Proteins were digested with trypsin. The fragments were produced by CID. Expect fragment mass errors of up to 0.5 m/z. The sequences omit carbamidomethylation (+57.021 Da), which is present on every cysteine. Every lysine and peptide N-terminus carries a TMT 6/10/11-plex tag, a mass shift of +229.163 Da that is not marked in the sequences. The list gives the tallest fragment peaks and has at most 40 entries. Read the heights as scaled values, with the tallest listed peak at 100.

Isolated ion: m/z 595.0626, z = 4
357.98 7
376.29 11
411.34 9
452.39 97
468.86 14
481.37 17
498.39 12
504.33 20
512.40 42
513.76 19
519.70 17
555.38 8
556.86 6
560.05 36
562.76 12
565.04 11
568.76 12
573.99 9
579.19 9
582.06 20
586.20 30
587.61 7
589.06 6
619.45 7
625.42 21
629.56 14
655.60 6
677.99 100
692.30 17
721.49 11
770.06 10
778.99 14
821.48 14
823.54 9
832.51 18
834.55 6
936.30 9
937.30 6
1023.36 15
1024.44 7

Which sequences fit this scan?
FDSLEDSPEEREPLQK (0.99)

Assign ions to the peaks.
y4++: 357.98
y1+: 376.29
y9+++: 452.39
y10+++: 481.37
y2+: 504.33
b7++: 512.40
y11+++: 519.70
y12+++: 562.76
y7++: 565.04
b3+: 579.19
b9++: 625.42
y8++ or y14+++: 629.56
y9++: 677.99
b4+: 692.30
y10++: 721.49
y11-H2O++: 770.06
y11++: 778.99
b5+: 821.48
b12-H2O++: 823.54
b12++: 832.51
y12-H2O++: 834.55
b6+: 936.30
b6+ M+1: 937.30
b7+: 1023.36
b7+ M+1: 1024.44

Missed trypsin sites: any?
1 altogether: after R11.

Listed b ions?
b3, b4, b5, b6, b7, b9 and b12.